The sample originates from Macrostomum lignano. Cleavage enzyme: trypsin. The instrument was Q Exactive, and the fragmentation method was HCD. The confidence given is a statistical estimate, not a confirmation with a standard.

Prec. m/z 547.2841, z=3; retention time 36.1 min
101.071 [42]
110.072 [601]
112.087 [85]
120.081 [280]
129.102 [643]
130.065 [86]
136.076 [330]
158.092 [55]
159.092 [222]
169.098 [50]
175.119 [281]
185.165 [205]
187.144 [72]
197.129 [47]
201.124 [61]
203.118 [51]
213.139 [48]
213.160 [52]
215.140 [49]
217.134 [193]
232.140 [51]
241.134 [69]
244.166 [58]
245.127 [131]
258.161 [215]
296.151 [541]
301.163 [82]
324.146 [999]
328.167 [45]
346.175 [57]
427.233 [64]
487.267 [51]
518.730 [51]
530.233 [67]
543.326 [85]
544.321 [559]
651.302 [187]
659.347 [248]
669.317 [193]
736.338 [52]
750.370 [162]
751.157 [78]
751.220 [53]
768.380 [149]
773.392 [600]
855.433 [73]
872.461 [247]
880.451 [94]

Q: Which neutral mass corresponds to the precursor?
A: 1638.830 Da = 3 × (m/z − 1.00728).

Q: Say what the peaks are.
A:
- imm H, 110.072
- imm R-17, 112.087
- imm F, 120.081
- y1-18, 129.102
- imm W, 159.092
- int(TV), 201.124
- int(PF-28), 217.134
- y2, 244.166
- int(PF), 245.127
- a2, 296.151
- int(GSR), 301.163
- b2, 324.146
- int(PFT-18), 328.167
- int(PFT), 346.175
- y5, 544.321
- b5-18, 651.302
- y6, 659.347
- b5, 669.317
- b6-18, 750.370
- b6, 768.380
- y7, 773.392
- y8-17, 855.433
- y8, 872.461

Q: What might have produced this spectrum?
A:
  HWPFTVVNDGSRPK (0.99)

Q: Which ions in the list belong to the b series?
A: b2, b5 and b6.

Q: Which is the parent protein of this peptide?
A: Heat shock cognate 71 kDa protein (A0A1I8I9V9), residues 89 to 102.

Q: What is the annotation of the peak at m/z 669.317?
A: The signal at m/z 669.317 corresponds to b5, namely the first 5 residues (HWPFT), charge 1+.

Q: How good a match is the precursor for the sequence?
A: A theoretical m/z of 547.2828 puts the error at +2.3 ppm.